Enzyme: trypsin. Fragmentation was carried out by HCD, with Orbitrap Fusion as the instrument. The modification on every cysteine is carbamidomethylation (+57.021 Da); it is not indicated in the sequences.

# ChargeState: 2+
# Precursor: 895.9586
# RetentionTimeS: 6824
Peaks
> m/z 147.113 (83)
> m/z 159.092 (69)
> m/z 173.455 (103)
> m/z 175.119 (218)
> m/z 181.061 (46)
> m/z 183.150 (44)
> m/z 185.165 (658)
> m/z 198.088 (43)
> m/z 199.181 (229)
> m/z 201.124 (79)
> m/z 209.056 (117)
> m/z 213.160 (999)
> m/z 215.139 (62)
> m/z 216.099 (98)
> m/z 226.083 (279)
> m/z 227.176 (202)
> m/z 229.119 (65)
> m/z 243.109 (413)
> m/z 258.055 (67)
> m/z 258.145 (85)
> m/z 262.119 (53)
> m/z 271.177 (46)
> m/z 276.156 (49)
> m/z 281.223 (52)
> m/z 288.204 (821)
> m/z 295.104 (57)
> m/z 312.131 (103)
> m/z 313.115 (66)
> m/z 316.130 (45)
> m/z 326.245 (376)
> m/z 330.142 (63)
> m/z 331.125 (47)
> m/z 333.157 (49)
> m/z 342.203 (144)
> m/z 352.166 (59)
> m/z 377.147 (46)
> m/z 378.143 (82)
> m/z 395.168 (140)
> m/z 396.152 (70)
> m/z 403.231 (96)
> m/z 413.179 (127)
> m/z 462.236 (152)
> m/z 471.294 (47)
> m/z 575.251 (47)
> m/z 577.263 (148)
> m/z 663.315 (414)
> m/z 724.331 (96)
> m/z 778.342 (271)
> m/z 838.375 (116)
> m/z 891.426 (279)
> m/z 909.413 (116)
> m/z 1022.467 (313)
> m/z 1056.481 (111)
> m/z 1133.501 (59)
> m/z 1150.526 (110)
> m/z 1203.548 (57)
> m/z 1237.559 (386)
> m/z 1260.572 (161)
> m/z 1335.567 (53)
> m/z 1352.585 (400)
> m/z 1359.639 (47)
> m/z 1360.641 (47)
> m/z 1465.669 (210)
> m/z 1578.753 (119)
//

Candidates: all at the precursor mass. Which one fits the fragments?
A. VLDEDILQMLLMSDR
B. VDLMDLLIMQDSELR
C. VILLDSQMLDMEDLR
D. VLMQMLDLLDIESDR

Best fit: C
b and y ions matched to peaks: 3 for A, 2 for B, 14 for C and 3 for D.

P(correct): 0.99
What each peak is:
m/z 175.119: y1
m/z 288.204: y2
m/z 403.231: y3
m/z 663.315: y5
m/z 778.342: y6
m/z 891.426: y7
m/z 1022.467: y8
m/z 1150.526: y9
m/z 1237.559: y10
m/z 1352.585: y11
m/z 1465.669: y12
m/z 1578.753: y13
m/z 213.160: b2
m/z 326.245: b3
m/z 271.177: y2-NH3
m/z 1133.501: y9-NH3
m/z 1335.567: y11-NH3
m/z 724.331: y12-H2O 2+
m/z 185.165: a2
m/z 198.088: int(SQ-H2O)
m/z 199.181: int(IL-CO)
m/z 201.124: int(LD-CO)
m/z 216.099: int(SQ)
m/z 227.176: int(IL)
m/z 229.119: int(LD)
m/z 313.115: int(DSQ-H2O)
m/z 331.125: int(DSQ)
m/z 342.203: int(LLD)